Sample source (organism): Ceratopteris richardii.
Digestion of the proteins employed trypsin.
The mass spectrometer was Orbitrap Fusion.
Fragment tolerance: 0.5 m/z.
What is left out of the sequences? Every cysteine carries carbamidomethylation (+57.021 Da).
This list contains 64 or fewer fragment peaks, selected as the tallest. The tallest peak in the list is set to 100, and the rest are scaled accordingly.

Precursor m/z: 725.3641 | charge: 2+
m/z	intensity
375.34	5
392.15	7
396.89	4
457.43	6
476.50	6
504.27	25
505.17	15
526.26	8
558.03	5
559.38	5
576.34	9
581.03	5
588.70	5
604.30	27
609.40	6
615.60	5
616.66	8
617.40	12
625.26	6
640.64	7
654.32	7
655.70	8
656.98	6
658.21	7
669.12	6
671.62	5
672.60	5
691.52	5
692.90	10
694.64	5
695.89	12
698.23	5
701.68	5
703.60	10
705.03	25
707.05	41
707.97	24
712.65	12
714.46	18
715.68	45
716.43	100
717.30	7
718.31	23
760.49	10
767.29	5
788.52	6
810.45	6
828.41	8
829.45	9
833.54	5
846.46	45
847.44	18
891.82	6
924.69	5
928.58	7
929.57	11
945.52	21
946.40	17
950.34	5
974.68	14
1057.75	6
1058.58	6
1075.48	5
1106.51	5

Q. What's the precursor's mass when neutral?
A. 1448.714 Da = 2 × (m/z − 1.00728).

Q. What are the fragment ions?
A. y(3) +EAR at 375.34, y(4) +E at 504.27, y(5) +I at 617.40, y(6) +T at 718.31, y(7) +Q at 846.46, y(8) +V at 945.52, b(3) +FDE at 392.15, b(5) +LV at 604.30, b(7) +QT at 833.54, b(9) +IE at 1075.48, y(7)-H2O at 828.41, y(7)-NH3 at 829.45, b(8)-NH3 at 929.57, a(5) at 576.34, precursor-H2O^2 at 716.43, y(7) 13C at 847.44

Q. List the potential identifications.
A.
#1 FDELVQTIEEAR, probability 99%

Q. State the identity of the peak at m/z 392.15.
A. The m/z 392.15 peak is b(3), meaning the first 3 residues (FDE), charge 1+.

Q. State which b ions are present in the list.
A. b3, b5, b7 and b9.

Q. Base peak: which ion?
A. You are looking at precursor-H2O^2 at m/z 716.43, which corresponds to the whole peptide after loss of water.